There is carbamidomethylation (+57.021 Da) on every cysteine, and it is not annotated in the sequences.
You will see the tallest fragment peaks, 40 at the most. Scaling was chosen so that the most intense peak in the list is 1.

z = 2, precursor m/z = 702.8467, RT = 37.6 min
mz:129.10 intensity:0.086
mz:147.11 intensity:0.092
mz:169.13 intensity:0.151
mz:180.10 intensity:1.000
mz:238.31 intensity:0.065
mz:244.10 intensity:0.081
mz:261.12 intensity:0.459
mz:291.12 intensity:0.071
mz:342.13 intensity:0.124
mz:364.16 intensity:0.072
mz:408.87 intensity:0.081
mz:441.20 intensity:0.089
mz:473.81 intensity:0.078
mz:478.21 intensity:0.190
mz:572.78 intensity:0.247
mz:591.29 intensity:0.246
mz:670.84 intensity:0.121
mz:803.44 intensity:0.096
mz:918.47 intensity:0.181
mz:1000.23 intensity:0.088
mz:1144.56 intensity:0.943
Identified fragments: {"129.10": "y1-H2O", "147.11": "y1", "261.12": "b2", "342.13": "internal-PED", "364.16": "y3", "441.20": "internal-PEDV", "478.21": "y4", "572.78": "y10 2+", "591.29": "y5", "670.84": "precursor-CH4SO 2+", "803.44": "y7", "918.47": "y8", "1144.56": "y10"}
Rank 1: IM[Oxidation]PEDVIINCGK
Est. probability: 0.99
Modifications: oxidation on M2; Formula: C59H101N15O20S2; Bonds covered: 7 of 11; Protein match: DNA topoisomerase 1 (top-1, O17966); Protein positions: 419-430; Neutral mass: 1403.679 Da; Residues the ladder does not order: I1-M2, P3-E4, V6-I7, C10-G11

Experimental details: The sample derives from Caenorhabditis elegans. Immunoprecipitation-mass spectrometry was used to identify protein components of PGL granules in heat-stressed Caenorhabditis elegans embryos. GFP::PGL-3 was pulled down with GFP-Trap beads from extracts of embryos grown at 26 °C and compared with a GFP-only control pull-down. Conditions of this sample: material: embryos; treatment: heat stress (26 °C); extract: GFP-Trap immunoprecipitation. Proteolytic enzyme: trypsin. Measured on Orbitrap Exploris 480 (HCD).